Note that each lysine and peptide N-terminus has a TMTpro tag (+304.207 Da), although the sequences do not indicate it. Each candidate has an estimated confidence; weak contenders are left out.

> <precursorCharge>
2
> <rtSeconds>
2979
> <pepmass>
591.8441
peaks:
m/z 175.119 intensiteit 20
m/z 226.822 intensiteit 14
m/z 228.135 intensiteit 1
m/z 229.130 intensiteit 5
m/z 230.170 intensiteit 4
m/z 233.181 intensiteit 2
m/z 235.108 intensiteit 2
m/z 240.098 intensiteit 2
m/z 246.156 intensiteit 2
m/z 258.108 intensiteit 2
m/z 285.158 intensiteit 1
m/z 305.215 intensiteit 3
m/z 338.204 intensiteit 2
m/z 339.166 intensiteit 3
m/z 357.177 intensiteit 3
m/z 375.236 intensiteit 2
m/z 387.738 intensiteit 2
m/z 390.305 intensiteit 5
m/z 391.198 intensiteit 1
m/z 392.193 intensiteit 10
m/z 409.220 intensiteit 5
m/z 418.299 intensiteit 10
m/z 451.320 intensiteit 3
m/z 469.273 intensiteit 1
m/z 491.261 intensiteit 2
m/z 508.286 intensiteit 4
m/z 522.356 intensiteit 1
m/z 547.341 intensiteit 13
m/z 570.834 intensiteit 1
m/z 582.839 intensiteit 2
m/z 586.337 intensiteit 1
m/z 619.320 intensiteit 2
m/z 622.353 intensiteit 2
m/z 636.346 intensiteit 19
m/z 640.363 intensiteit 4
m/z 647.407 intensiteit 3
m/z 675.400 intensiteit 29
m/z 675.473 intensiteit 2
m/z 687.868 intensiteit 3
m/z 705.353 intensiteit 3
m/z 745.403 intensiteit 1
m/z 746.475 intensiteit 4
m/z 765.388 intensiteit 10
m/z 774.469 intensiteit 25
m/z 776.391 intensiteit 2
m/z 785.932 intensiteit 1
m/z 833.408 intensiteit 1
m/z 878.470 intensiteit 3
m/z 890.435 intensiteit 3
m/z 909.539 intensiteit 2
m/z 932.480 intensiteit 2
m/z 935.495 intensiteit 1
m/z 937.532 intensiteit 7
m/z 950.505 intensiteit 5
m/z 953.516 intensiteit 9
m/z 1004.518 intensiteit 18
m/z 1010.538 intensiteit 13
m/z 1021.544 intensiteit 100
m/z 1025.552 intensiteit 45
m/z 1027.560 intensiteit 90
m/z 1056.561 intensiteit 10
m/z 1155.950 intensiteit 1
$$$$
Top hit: IEQVYAR
How sure: 0.99
Mods: only the fixed ones
Molecular formula: C47[13C]7H88N12[15N]2O15
Calculated mass: 1181.6729 Da
Share of listed intensity explained: 34%
Observed mass: 1181.674 Da
Order not fixed by the main ion series: none
Peak assignments: 175.119: y1, 229.130: y2-NH3, 246.156: y2, 305.215: tag ion, 339.166: internal EQV-H2O, 357.177: internal EQV, 390.305: a1, 391.198: internal QVY, 392.193: y3-NH3, 409.220: y3, 418.299: b1, 491.261: y4-NH3, 508.286: y4, 547.341: b2, 582.839: parent-H2O++, 619.320: y5-NH3, 636.346: y5, 647.407: a3, 675.400: b3, 746.475: a4, 765.388: y6, 774.469: b4, 909.539: a5, 937.532: b5

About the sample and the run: For digestion, trypsin was used. Tandem mass spectra were obtained on Orbitrap Fusion Lumos.